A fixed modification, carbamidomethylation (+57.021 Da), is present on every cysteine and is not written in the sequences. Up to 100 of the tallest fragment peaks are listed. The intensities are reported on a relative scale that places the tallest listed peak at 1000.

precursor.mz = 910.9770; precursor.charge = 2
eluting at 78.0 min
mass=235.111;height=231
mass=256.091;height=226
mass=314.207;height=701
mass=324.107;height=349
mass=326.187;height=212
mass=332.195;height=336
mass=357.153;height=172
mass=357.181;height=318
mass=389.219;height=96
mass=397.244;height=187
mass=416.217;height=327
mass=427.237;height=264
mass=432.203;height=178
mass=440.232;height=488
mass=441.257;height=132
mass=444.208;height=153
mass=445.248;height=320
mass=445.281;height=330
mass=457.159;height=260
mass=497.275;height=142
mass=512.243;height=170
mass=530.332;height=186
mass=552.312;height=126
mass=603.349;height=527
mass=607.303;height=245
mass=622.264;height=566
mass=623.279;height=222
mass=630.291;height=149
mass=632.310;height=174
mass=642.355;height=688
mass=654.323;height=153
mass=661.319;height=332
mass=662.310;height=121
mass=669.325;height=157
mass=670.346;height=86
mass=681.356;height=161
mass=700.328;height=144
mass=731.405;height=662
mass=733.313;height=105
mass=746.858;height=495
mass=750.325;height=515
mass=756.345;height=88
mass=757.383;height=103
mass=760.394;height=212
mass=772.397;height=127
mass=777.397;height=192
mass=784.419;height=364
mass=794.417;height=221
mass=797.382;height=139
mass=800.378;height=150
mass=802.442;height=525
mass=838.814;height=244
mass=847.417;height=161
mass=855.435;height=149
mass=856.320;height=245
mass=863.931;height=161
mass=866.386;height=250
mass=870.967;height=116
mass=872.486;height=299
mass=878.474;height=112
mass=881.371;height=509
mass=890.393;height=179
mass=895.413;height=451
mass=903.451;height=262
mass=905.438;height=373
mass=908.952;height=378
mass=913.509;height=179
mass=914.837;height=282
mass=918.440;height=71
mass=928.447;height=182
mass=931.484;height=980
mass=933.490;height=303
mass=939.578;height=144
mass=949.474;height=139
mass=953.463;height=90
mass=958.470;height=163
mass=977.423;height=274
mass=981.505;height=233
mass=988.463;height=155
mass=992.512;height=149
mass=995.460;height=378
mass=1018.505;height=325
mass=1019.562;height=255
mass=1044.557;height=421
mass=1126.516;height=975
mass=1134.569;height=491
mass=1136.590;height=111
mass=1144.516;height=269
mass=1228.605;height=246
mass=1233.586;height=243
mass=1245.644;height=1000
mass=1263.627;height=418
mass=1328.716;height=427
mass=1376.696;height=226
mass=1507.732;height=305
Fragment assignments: 332.195 -> y3 +ANK, 445.281 -> y4 +L, 872.486 -> y8, 1019.562 -> y9 +F, 1134.569 -> y10 +D, 1263.627 -> y11 +E, 632.310 -> y11^2, 1507.732 -> y13 +ML, 314.207 -> b3 +TLV, 445.248 -> b4 +M, 949.474 -> b8, 1376.696 -> b12, 427.237 -> b4-H2O, 1044.557 -> b9-H2O
Best match: TLVMLEDFLNEALANK
Reliability: 0.99
Modified residues: none; Theoretical neutral mass: 1819.9390 Da

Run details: Sample organism: Arabidopsis thaliana. The proteins underwent trypsin digestion. Acquisition was done on maXis.